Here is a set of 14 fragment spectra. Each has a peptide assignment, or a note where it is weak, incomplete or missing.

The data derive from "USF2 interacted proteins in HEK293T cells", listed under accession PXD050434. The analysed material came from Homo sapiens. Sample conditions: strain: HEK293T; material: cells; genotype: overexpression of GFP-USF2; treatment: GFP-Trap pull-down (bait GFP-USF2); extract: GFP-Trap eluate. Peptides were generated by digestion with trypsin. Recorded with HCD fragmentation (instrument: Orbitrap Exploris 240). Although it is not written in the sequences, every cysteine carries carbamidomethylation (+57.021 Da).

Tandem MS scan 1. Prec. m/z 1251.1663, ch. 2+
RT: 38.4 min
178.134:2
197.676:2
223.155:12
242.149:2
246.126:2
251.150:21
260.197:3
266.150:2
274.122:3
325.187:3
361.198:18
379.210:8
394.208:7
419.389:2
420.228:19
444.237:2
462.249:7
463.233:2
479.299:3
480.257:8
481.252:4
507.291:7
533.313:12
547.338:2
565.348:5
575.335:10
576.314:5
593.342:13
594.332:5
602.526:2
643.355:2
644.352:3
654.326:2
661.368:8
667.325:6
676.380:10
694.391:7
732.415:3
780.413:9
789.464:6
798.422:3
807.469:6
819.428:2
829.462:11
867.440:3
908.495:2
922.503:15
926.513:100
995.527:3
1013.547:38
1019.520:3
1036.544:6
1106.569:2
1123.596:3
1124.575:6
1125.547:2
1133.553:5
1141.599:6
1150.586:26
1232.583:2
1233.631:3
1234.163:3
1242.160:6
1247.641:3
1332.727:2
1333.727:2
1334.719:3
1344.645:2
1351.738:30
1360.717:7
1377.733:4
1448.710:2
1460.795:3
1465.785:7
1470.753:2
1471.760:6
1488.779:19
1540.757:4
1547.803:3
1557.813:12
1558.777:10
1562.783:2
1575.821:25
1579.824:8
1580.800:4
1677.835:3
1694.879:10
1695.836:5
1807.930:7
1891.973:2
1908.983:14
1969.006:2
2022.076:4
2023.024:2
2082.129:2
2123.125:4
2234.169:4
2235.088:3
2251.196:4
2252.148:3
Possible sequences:
* HLQTITLDNNPLQSPPAQICIK - almost certain
Modified residues: only the fixed ones
Theoretical neutral mass: 2500.3108 Da
Share of listed intensity explained: 88%
Bond coverage: 19 of 21
Species: Homo sapiens
Peak labels: y2 (260.20), y3 (420.23), y4 (533.31), y5 (661.37), y6 (732.42), y7 (829.46), y8 (926.51), y9 (1013.55), y10 (1141.60), y12 (1351.74), y12²⁺ (676.38), y13 (1465.79), y14 (1579.82), y15 (1694.88), y16 (1807.93), y17 (1908.98), y18 (2022.08), y19 (2123.13), y20 (2251.20), b2 (251.15), b3 (379.21), b4 (480.26), b5 (593.34), b6 (694.39), b7 (807.47), b8 (922.50), b9 (1036.54), b10 (1150.59), b11 (1247.64), b12 (1360.72), b13 (1488.78), b14 (1575.82), b18 (1969.01), b19 (2082.13), y5-NH3 (644.35), y9-H2O (995.53), y10-H2O (1123.60), y10-NH3 (1124.58), y12-H2O (1333.73), y12-NH3 (1334.72), y14-NH3 (1562.78), y15-NH3 (1677.84), y17-NH3 (1891.97), y20-NH3 (2234.17), b3-H2O (361.20), b4-H2O (462.25), b4-NH3 (463.23), b5-H2O (575.34), b5-NH3 (576.31), b7-H2O (789.46), b9-NH3 (1019.52), b10-NH3 (1133.55), b13-H2O (1470.75), b13-NH3 (1471.76), b14-H2O (1557.81), b14-NH3 (1558.78), a2 (223.16), a5 (565.35), a12 (1332.73), a13 (1460.80), precursor-H2O²⁺ (1242.16), int. LQ (242.15), int. IC-CO (246.13), int. PPA (266.15), int. IC (274.12), int. NPL (325.19), int. PPAQ (394.21), int. PPAQI (507.29), int. PPAQIC (667.33)

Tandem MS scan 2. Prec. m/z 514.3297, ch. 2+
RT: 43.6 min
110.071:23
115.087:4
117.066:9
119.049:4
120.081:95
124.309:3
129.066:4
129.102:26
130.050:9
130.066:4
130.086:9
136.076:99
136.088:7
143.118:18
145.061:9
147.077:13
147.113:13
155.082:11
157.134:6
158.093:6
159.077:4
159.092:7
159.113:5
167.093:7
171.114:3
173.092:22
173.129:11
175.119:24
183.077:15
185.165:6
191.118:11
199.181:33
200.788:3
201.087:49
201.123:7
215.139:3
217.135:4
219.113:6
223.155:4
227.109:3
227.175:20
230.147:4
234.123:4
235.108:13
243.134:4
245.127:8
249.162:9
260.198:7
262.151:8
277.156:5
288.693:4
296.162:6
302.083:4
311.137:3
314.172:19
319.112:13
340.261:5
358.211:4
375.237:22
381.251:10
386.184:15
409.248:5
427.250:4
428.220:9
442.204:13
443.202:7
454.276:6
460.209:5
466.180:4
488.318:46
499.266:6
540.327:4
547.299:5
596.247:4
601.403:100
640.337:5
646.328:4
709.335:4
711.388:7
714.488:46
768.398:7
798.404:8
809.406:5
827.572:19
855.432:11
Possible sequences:
* EALILILSR - almost certain
Modified residues: none
Theoretical neutral mass: 1026.6437 Da
Share of listed intensity explained: 36%
Bond coverage: 7 of 8
Species: Homo sapiens
Peak labels: y1 (175.12), y2 (262.15), y3 (375.24), y4 (488.32), y5 (601.40), y6 (714.49), y7 (827.57), b2 (201.09), b3 (314.17), b4 (427.25), y1-NH3 (158.09), y2-NH3 (245.13), y3-NH3 (358.21), b2-H2O (183.08), b3-H2O (296.16), b4-H2O (409.25), a2 (173.09), int. LIL (340.26)

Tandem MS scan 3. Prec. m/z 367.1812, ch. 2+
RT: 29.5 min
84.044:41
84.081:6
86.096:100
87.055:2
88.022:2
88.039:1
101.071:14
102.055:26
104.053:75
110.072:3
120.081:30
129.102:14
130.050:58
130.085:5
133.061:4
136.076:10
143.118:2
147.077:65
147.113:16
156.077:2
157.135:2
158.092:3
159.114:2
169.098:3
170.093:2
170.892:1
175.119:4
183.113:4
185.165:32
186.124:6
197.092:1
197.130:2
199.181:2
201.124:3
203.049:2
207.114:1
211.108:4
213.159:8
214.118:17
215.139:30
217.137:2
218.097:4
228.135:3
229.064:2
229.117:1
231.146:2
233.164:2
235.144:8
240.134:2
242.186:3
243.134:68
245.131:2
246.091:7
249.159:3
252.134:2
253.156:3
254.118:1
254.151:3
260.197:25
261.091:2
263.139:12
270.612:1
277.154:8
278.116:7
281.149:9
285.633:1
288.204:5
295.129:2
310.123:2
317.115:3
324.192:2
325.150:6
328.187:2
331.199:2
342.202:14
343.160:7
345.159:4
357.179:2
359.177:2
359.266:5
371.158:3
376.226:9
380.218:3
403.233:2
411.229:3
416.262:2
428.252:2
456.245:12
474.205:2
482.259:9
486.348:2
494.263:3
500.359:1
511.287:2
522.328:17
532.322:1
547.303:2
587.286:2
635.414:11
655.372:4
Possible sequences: no peptide assigned

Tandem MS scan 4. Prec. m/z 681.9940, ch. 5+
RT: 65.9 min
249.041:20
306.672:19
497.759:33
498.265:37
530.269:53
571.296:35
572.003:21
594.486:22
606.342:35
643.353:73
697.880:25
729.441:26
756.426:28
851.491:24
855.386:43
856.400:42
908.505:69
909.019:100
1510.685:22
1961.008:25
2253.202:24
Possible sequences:
* IVKHAFEIIHLLTGENPLQVLVNAIINSGPR - about even
Peak labels: y5 (530.27), y6 (643.35), y7 (756.43), b15²⁺ (851.49), b16²⁺ (908.51)

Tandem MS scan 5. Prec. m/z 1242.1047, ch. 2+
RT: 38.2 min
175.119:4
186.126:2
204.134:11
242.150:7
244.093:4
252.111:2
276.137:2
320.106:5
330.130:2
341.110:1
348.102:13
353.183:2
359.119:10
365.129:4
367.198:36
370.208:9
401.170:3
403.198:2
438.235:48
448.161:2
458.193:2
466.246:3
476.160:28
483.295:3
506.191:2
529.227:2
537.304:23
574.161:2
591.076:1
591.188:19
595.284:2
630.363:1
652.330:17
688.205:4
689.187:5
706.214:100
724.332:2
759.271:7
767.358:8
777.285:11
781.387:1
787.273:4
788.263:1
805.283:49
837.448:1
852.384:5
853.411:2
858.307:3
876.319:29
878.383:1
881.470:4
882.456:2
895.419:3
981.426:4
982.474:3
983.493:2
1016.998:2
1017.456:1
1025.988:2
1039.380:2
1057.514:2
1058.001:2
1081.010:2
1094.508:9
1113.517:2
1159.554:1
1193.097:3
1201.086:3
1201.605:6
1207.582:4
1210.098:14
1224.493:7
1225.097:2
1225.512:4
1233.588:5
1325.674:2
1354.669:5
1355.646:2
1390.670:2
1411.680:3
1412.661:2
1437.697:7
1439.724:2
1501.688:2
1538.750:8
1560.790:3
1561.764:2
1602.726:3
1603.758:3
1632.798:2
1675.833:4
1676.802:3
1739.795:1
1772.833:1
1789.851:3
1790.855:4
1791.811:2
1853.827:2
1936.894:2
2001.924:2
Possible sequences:
* LQQLFNHTM[+15.9949]FILEQEEYQR - highly likely
Modified residues: oxidation on M9
Theoretical neutral mass: 2482.1951 Da
Share of listed intensity explained: 17%
Bond coverage: 16 of 18
Peak labels: y1 (175.12), y3 (466.25), y4 (595.28), y5 (724.33), y6 (852.38), y7 (981.43), y8 (1094.51), y9 (1207.58), y10 (1354.67), y11 (1501.69), y12 (1602.73), y13 (1739.80), y14 (1853.83), y16²⁺ (1057.51), b2 (242.15), b3 (370.21), b4 (483.30), b5 (630.36), b7 (881.47), y11-CH4SO (1437.70), y12-CH4SO (1538.75), y14-CH4SO (1789.85), b3-NH3 (353.18), precursor-CH4SO²⁺ (1210.10), precursor-NH3²⁺ (1233.59), y14-CH4SO+i (1790.86)

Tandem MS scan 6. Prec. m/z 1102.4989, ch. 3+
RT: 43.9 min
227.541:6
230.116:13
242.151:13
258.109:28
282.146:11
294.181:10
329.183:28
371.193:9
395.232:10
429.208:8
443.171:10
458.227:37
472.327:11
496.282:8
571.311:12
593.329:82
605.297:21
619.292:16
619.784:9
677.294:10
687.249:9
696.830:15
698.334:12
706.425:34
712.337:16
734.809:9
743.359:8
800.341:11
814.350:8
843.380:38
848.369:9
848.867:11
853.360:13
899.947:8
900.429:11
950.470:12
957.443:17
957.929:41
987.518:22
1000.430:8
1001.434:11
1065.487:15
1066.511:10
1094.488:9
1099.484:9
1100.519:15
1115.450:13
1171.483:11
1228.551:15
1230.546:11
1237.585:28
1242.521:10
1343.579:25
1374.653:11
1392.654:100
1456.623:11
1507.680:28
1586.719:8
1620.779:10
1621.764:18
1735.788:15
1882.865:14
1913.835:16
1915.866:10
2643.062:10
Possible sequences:
* SLQEIGDKNDHWFDIDPTEDEDLPTTFK - highly likely
Modified residues: none
Theoretical neutral mass: 3304.5048 Da
Share of listed intensity explained: 60%
Bond coverage: 17 of 27
Species: Homo sapiens
Peak labels: y2 (294.18), y3 (395.23), y4 (496.28), y5 (593.33), y6 (706.43), y8 (950.47), y12 (1392.65), y12²⁺ (696.83), y13 (1507.68), y14 (1620.78), y15 (1735.79), y16 (1882.87), b3 (329.18), b4 (458.23), b5 (571.31), b7 (743.36), b10 (1100.52), b11 (1237.59), b11²⁺ (619.29), b12²⁺ (712.34), b14²⁺ (843.38), b16 (1913.84), b16²⁺ (957.44), y12-H2O (1374.65), y18-H2O²⁺ (1094.49), int. QE-CO (230.12), int. LQ (242.15), int. QE (258.11), int. LQE (371.19), int. PTEDED (687.25)

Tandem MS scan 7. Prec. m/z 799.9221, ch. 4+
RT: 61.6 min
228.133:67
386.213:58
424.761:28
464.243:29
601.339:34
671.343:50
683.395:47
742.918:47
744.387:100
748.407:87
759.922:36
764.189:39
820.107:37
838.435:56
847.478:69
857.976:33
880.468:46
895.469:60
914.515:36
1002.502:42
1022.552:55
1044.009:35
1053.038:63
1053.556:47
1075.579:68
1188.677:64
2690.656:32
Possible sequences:
* LLEDLVYFVTGGTNSGQDVLEVVFSKPNR - highly likely
Modified residues: none
Theoretical neutral mass: 3195.6452 Da
Share of listed intensity explained: 42%
Bond coverage: 9 of 28
Species: Homo sapiens
Peak labels: y3 (386.21), y5 (601.34), y6 (748.41), y7 (847.48), y9 (1075.58), y10 (1188.68), y19²⁺ (1002.50), y20²⁺ (1053.04), b6 (683.40), y20-H2O²⁺ (1044.01)

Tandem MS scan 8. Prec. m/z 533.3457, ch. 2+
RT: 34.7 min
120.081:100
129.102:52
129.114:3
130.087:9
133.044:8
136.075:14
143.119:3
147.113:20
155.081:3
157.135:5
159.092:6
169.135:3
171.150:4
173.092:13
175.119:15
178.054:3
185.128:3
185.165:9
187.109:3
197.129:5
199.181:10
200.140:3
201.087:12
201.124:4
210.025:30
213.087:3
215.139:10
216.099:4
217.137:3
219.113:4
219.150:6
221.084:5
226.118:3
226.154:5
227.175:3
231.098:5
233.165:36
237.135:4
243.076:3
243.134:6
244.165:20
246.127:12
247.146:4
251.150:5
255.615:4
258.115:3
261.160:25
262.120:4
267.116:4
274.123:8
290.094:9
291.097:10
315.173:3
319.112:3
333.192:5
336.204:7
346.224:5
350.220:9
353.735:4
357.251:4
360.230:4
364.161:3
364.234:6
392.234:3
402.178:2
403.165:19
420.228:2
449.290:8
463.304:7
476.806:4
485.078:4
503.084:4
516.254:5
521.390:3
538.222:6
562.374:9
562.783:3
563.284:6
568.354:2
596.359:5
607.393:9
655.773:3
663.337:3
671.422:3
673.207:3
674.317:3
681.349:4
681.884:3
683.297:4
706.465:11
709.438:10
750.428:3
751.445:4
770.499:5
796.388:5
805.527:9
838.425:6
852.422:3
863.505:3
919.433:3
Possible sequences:
* LFVVHLLPK - almost certain
Modified residues: none
Theoretical neutral mass: 1064.6746 Da
Share of listed intensity explained: 47%
Bond coverage: 8 of 8
Species: Homo sapiens
Peak labels: y1 (147.11), y2 (244.17), y3 (357.25), y5 (607.39), y6 (706.47), y6²⁺ (353.74), y7 (805.53), y8²⁺ (476.81), b2 (261.16), b3 (360.23), b5 (596.36), b6 (709.44), y1-H2O (129.10), y1-NH3 (130.09), y2-H2O (226.15), b6-H2O²⁺ (346.22), a2 (233.17), int. VVH (336.20), int. VHL (350.22), int. HLL (364.23), int. VVHL (449.29), int. VHLL (463.30), Imm-F (120.08)

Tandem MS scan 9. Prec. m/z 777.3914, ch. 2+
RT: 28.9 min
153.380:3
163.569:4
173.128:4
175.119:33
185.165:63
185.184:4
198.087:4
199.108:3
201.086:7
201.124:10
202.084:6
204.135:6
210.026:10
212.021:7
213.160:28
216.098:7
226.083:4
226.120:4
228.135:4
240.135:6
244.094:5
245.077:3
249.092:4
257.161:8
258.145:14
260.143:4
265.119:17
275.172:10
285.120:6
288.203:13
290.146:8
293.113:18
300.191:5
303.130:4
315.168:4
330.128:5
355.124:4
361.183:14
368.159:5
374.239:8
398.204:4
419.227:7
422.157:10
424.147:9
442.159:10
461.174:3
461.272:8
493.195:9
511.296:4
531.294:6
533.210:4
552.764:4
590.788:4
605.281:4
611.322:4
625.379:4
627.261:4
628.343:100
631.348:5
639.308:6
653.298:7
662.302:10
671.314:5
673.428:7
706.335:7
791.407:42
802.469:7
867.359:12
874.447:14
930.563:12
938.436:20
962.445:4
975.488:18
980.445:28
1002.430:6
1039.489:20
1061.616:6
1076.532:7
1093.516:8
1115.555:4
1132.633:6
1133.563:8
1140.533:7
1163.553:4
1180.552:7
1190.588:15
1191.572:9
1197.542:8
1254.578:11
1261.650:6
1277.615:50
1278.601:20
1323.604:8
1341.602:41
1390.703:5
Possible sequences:
* YEEAMKEVLSVQK - highly likely
Modified residues: none
Theoretical neutral mass: 1552.7807 Da
Share of listed intensity explained: 20%
Bond coverage: 11 of 12
Species: Homo sapiens
Peak labels: y2 (275.17), y3 (374.24), y4 (461.27), y6 (673.43), y7 (802.47), y8 (930.56), y9 (1061.62), y10 (1132.63), y11²⁺ (631.35), y12 (1390.70), b2 (293.11), b3 (422.16), b4 (493.20), b8 (980.45), b9 (1093.52), b10 (1180.55), b10²⁺ (590.79), y2-H2O (257.16), y2-NH3 (258.15), b6-NH3²⁺ (368.16), b8-H2O (962.45), a2 (265.12)

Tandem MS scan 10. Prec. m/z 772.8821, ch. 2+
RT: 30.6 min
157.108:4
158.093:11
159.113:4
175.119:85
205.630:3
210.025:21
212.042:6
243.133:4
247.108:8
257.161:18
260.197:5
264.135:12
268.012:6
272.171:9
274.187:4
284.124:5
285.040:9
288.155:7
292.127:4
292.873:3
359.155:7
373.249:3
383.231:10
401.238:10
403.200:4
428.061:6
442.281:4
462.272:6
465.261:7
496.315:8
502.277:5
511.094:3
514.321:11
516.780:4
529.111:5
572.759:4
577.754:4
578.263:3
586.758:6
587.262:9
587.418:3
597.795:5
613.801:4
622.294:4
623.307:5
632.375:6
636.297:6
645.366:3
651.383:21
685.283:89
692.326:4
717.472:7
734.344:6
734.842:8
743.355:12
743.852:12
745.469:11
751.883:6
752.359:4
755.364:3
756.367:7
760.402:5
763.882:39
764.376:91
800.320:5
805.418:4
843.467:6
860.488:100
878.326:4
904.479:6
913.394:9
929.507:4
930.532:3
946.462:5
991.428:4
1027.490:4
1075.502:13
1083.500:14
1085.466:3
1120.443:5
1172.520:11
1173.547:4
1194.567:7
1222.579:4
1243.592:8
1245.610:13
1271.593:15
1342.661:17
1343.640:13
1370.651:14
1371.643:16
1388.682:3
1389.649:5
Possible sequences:
* GVHGRLM[+15.9949]DNSTSVR - less likely
Peak labels: y1 (175.12), y2 (274.19), y4 (462.27), y10 (1194.57), y10²⁺ (597.80), y12 (1388.68), b10 (1083.50), b12 (1271.59), b12²⁺ (636.30), b13 (1370.65), y1-H2O (157.11), y1-NH3 (158.09), y2-NH3 (257.16), y12-NH3 (1371.64), a12 (1243.59), a13 (1342.66), precursor-H2O²⁺ (763.88), precursor-NH3²⁺ (764.38), int. TSV (288.16)

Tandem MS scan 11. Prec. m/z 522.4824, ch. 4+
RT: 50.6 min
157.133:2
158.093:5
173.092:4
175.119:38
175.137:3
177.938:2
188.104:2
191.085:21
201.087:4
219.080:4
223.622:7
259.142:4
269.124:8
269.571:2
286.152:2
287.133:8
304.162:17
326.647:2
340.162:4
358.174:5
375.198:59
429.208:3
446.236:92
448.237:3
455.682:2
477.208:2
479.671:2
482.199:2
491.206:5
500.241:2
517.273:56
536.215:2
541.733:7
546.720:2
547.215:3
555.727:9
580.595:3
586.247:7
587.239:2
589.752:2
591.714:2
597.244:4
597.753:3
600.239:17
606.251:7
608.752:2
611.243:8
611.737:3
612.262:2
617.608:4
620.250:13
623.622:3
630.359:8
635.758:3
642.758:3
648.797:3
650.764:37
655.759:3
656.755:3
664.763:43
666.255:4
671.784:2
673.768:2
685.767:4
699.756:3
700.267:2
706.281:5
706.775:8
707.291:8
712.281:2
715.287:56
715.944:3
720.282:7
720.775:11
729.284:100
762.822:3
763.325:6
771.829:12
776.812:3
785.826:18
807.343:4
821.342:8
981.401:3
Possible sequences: unknown

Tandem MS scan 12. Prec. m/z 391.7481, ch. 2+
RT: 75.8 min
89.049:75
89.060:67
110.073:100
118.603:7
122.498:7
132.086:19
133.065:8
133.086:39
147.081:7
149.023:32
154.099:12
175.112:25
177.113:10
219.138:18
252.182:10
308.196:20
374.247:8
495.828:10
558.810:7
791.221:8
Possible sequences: none found

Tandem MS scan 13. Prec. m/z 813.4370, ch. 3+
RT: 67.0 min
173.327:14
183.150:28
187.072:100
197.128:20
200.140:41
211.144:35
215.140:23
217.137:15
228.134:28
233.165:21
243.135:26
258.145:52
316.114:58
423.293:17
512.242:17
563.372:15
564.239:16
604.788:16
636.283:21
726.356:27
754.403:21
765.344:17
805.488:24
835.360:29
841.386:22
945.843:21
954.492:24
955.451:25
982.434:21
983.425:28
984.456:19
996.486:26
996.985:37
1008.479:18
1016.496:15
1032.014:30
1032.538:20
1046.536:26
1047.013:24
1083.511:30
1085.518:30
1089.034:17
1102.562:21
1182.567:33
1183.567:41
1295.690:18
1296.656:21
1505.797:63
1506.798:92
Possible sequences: unidentified

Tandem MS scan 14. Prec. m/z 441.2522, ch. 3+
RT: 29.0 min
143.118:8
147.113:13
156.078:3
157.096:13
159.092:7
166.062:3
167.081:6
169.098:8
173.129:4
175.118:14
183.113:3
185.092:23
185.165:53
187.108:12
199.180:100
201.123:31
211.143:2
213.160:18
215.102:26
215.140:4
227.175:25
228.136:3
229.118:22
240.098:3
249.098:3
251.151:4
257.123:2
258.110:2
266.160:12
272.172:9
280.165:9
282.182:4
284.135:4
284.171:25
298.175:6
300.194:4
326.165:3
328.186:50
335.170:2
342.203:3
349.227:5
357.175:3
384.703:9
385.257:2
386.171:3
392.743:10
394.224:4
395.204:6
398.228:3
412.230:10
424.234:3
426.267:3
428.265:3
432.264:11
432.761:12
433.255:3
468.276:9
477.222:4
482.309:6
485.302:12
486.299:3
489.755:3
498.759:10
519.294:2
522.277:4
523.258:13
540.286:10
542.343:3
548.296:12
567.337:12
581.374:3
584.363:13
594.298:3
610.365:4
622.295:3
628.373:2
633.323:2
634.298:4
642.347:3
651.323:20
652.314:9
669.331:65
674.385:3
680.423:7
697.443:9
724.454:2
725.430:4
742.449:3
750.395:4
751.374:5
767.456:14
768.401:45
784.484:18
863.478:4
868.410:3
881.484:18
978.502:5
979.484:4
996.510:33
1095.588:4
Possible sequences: not identified